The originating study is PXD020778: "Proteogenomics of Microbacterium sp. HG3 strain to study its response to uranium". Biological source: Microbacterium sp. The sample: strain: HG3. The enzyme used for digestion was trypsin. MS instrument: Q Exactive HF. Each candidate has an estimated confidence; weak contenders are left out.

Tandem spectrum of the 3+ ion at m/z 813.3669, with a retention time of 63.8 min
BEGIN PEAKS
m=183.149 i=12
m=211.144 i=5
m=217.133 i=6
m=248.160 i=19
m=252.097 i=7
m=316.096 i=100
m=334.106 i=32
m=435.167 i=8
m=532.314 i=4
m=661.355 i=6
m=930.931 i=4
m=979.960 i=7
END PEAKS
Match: EGM[Oxidation]FPPIVMDEERDDEGNITK
Assignment confidence: 90%
PTMs: oxidation on M3
Formula: C102H160N26O39S2
Precursor neutral mass: 2437.079 Da
Order not fixed by the main ion series: E1-M3, F4-P5, P6-D15, G17-I19, T20-K21
Peak identities: 248.160 = y2 | 532.314 = y5 | 661.355 = y6 | 930.931 = y16++ | 334.106 = b3 | 316.096 = b3-H2O | 183.149 = int(PI-CO) | 211.144 = int(PI)